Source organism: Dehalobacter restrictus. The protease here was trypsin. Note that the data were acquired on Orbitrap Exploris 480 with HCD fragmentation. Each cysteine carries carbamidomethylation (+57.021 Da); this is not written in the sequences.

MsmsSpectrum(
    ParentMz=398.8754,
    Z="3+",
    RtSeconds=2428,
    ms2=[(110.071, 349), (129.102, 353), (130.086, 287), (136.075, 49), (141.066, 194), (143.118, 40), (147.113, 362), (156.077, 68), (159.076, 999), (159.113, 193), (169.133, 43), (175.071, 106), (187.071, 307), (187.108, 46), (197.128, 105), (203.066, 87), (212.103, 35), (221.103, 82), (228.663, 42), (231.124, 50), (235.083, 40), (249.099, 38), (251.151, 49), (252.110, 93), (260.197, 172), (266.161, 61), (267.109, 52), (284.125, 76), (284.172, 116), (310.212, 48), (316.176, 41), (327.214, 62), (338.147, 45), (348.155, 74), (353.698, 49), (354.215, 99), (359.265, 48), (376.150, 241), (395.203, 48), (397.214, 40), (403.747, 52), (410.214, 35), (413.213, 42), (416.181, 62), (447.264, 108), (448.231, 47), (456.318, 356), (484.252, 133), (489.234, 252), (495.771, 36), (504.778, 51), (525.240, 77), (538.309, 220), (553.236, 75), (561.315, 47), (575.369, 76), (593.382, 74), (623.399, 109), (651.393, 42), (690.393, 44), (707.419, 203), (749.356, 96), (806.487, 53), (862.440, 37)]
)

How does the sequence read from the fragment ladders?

Taking the precursor at m/z 398.8754 with its charge of 3+, we get a neutral mass of 1193.604 Da.

With water plus a proton (19.018) as the starting point, the y ladder from the C-terminus reads:
y1 147.113: +128.095 = K
y2 260.197: +113.084 = L/I
y3 359.265: +99.068 = V
y4 456.318: +97.053 = P
y5 593.382: +137.064 = H
y6 707.419: +114.037 = N
y7 806.487: +99.068 = V
The whole peptide (MH+) lies 388.12 above the last y ion, matching residues not identified by this step

Together the steps give [gap 388.12]VNHPVLK, with each open stretch written as its mass. Each L may be isoleucine.

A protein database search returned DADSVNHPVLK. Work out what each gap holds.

- DADS: calculated 388.123, observed 388.12
Whole peptide: calculated 1193.604 Da, measured 1193.604.

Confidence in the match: 99%
Ions assigned: 159.076: a2, 147.113: y1, 456.318: y4, 129.102: y1-H2O, 110.071: imm(H), 187.071: b2, 130.086: y1-NH3, 707.419: y6, 159.113: int(SV-CO), 260.197: y2, 447.264: y8++, 175.071: int(DS-CO), 197.128: int(PV), 354.215: y6++, 252.110: int(NH), 203.066: int(DS), 593.382: y5, 416.181: int(DSVN), 806.487: y7, 403.747: y7++, 504.778: y9++, 359.265: y3, 310.212: int(PVL), 448.231: int(VNHP), 187.108: int(SV), 690.393: y6-NH3, 169.133: int(PV-CO), 228.663: y4++, 495.771: y9-H2O++